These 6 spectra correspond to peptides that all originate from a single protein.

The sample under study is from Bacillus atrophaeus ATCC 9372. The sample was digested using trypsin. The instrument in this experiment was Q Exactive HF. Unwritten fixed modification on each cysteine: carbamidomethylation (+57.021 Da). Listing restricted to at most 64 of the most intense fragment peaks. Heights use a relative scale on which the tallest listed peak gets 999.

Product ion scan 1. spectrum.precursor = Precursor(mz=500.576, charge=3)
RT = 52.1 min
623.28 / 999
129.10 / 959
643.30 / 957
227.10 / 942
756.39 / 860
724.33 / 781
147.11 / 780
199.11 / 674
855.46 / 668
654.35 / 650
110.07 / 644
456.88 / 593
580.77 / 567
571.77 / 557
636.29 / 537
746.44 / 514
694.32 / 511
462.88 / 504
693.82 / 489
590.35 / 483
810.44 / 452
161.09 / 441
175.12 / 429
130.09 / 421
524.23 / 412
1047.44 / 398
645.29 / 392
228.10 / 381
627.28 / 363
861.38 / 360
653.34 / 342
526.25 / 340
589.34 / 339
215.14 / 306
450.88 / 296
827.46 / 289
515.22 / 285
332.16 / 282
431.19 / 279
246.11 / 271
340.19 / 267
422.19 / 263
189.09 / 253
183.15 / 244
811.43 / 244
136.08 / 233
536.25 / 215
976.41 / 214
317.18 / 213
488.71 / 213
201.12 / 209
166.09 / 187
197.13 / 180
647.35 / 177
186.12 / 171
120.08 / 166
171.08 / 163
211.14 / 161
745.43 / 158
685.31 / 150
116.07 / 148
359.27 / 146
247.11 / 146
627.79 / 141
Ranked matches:
  LPEIADHTSTMER | confident, 99%
Fragment annotation: [(623.28, "y(5)"), (724.33, "y(6)"), (110.07, "immonium H"), (580.77, "y(10)++"), (571.77, "y(10)-H2O++"), (636.29, "y(11)-H2O++"), (694.32, "y(12)++ isotope"), (462.88, "y(12)+++"), (693.82, "y(12)++"), (175.12, "y(1)"), (524.23, "y(9)++"), (1047.44, "y(9)"), (645.29, "y(11)++"), (861.38, "y(7)"), (526.25, "int PEIAD"), (515.22, "y(9)-H2O++"), (431.19, "y(7)++"), (340.19, "b(3)"), (422.19, "y(7)-H2O++"), (183.15, "a(2)"), (536.25, "y(4)"), (976.41, "y(8)"), (488.71, "y(8)++"), (211.14, "b(2)"), (685.31, "y(12)-NH3++")]

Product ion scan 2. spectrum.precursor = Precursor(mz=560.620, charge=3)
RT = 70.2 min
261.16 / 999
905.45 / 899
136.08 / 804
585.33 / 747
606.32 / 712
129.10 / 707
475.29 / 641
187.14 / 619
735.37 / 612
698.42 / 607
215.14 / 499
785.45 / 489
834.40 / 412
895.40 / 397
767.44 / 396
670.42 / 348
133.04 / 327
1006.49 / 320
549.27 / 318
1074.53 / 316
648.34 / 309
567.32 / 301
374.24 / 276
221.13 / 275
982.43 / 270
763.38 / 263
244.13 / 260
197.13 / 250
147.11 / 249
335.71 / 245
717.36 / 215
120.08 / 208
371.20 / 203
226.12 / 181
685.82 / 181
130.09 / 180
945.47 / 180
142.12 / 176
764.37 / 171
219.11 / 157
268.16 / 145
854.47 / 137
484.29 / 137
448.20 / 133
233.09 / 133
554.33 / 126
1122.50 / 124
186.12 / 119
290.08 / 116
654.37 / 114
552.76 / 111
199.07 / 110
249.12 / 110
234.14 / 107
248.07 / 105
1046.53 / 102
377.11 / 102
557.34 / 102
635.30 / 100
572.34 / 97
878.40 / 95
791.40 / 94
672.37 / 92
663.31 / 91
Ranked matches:
  VDRLTLSCEMTINK | confident, 99%
Fragment annotation: [(261.16, "y(2)"), (585.33, "b(5)"), (606.32, "y(5)"), (129.10, "y(1)-H2O"), (475.29, "y(4)"), (187.14, "int LT-CO"), (735.37, "y(6)"), (698.42, "b(6)"), (215.14, "int LT"), (785.45, "b(7)"), (895.40, "y(7)"), (767.44, "b(7)-H2O"), (670.42, "a(6)"), (133.04, "immonium C(cam)"), (1074.53, "b(9)"), (567.32, "b(5)-H2O"), (374.24, "y(3)"), (982.43, "y(8)"), (244.13, "y(2)-NH3"), (197.13, "int LT-H2O"), (147.11, "y(1)"), (717.36, "y(6)-H2O"), (371.20, "b(3)"), (130.09, "y(1)-NH3"), (484.29, "b(4)"), (448.20, "y(7)++"), (233.09, "int MT"), (290.08, "int CE"), (248.07, "int SC"), (1046.53, "a(9)"), (377.11, "int SCE"), (557.34, "a(5)")]

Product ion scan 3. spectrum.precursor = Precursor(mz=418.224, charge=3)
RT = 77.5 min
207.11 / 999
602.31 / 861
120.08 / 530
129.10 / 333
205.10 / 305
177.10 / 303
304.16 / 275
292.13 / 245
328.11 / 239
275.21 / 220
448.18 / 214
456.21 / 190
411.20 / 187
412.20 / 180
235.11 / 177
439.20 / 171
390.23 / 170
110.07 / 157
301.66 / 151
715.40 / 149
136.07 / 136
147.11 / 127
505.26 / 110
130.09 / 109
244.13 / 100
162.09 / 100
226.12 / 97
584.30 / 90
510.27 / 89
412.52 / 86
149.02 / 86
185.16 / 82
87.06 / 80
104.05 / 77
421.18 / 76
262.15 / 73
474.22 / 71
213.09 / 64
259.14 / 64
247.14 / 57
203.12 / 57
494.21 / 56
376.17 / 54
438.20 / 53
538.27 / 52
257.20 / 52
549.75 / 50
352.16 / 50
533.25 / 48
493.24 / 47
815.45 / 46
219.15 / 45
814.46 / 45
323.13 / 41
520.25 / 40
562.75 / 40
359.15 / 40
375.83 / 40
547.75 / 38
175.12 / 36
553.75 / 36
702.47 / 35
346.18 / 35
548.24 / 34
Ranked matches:
  SFGFVIPDDKK | confident, 99%
Fragment annotation: [(207.11, "a(2)"), (602.31, "y(5)"), (120.08, "immonium F"), (129.10, "y(1)-H2O"), (205.10, "int FG"), (177.10, "int FG-CO"), (304.16, "int GFV"), (292.13, "b(3)"), (328.11, "int PDD"), (275.21, "y(2)"), (456.21, "int PDDK"), (411.20, "a(4)"), (235.11, "b(2)"), (439.20, "b(4)"), (390.23, "y(3)"), (301.66, "y(5)++"), (715.40, "y(6)"), (147.11, "y(1)"), (505.26, "y(4)"), (130.09, "y(1)-NH3"), (244.13, "y(4)-H2O++"), (584.30, "y(5)-H2O"), (510.27, "a(5)"), (421.18, "b(4)-H2O"), (213.09, "int PD"), (247.14, "int FV"), (538.27, "b(5)"), (257.20, "y(2)-H2O"), (352.16, "int FGF"), (219.15, "int FV-CO"), (814.46, "y(7)"), (520.25, "b(5)-H2O"), (359.15, "int DDK")]

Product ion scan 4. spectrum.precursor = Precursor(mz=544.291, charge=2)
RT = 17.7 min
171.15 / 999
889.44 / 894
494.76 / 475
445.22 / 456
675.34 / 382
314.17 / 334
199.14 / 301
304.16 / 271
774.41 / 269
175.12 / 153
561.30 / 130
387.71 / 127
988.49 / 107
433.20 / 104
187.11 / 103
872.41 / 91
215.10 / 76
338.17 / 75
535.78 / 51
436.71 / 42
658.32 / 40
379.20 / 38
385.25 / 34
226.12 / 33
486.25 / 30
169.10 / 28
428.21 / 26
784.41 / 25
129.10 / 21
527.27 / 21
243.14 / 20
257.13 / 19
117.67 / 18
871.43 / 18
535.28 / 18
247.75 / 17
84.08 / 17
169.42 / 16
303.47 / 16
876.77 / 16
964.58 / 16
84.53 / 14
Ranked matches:
  VVDVNKEER | confident, 99%
Fragment annotation: [(171.15, "a(2)"), (889.44, "y(7)"), (494.76, "y(8)++"), (445.22, "y(7)++"), (675.34, "y(5)"), (314.17, "b(3)"), (199.14, "b(2)"), (304.16, "y(2)"), (774.41, "y(6)"), (175.12, "y(1)"), (561.30, "y(4)"), (387.71, "y(6)++"), (433.20, "y(3)"), (187.11, "int VD-CO"), (872.41, "y(7)-NH3"), (215.10, "int VD"), (338.17, "y(5)++"), (535.78, "p-NH3++"), (436.71, "y(7)-NH3++"), (658.32, "y(5)-NH3"), (379.20, "y(6)-NH3++"), (486.25, "y(8)-NH3++"), (428.21, "int VDVN"), (243.14, "int NK"), (871.43, "y(7)-H2O"), (535.28, "p-H2O++"), (84.08, "immonium K-NH3")]

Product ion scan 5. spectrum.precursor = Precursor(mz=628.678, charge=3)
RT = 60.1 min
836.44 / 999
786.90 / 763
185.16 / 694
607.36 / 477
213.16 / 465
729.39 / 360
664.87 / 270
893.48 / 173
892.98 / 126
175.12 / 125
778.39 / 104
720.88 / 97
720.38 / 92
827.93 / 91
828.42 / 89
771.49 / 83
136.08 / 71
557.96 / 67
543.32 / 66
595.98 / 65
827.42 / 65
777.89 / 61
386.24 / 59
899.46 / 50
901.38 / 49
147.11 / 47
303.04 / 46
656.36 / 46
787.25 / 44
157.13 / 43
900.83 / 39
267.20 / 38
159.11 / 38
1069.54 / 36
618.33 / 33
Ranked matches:
  VLVDEDGAAKDVVIRER | confident, 99%
Fragment annotation: [(836.44, "y(15)++"), (786.90, "y(14)++"), (185.16, "a(2)"), (607.36, "y(11)++"), (213.16, "b(2)"), (729.39, "y(13)++"), (664.87, "y(12)++"), (893.48, "y(16)++ isotope"), (892.98, "y(16)++"), (175.12, "y(1)"), (778.39, "y(14)-NH3++"), (720.88, "y(13)-NH3++"), (720.38, "y(13)-H2O++"), (771.49, "y(6)"), (557.96, "y(15)+++"), (777.89, "y(14)-H2O++"), (386.24, "y(6)++")]

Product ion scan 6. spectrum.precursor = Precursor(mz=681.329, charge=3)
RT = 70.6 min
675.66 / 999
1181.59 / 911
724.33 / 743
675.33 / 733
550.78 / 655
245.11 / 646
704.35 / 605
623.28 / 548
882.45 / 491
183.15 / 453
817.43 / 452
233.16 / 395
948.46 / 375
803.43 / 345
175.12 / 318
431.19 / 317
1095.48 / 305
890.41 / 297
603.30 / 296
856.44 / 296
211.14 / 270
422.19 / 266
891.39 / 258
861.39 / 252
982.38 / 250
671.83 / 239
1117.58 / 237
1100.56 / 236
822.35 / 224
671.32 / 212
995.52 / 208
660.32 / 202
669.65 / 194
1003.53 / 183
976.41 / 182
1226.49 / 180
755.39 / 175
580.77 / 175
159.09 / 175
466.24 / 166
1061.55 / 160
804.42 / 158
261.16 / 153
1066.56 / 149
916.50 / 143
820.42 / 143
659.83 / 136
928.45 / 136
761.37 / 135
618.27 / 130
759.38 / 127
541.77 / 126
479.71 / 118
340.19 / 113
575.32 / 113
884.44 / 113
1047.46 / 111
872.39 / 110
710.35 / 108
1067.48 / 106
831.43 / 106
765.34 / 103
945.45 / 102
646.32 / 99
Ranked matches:
  WAERLPEIADHTSTMER | confident, 99%
Fragment annotation: [(675.66, "p-NH3+++"), (1181.59, "b(10)"), (724.33, "y(6)"), (675.33, "p-H2O+++"), (623.28, "y(5)"), (882.45, "b(7)"), (183.15, "int LP-CO"), (175.12, "y(1)"), (431.19, "y(7)++"), (211.14, "int LP"), (422.19, "y(7)-H2O++"), (861.39, "y(7)"), (995.52, "b(8)"), (660.32, "b(11)++ isotope"), (976.41, "y(8)"), (580.77, "y(10)++"), (159.09, "immonium W"), (1066.56, "b(9)"), (659.83, "b(11)++"), (928.45, "y(16)++"), (479.71, "y(8)-H2O++"), (340.19, "int LPE"), (1047.46, "y(9)"), (710.35, "b(12)++")]
Likely co-fragmented peptide: MRSENFGCLMITHYQR (3+, m/z 681.65): y(3) 466.24, y(4) 603.30, b(5) 618.27, y(5) 704.35, b(6) 765.34, y(6) 817.43, b(7) 822.35, y(7) 948.46, y(8) 1061.55

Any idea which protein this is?
Ribonuclease R (rnr, A0ABM5M0Y5).

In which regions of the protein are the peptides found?
SFGFVIPDDKK (149-159), VDRLTLSCEMTINK (336-349), VLVDEDGAAKDVVIRER (425-441), WAERLPEIADHTSTMER (589-605), LPEIADHTSTMER (593-605), VVDVNKEER (693-701).

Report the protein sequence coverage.
68 of 779 residues; coverage 9%.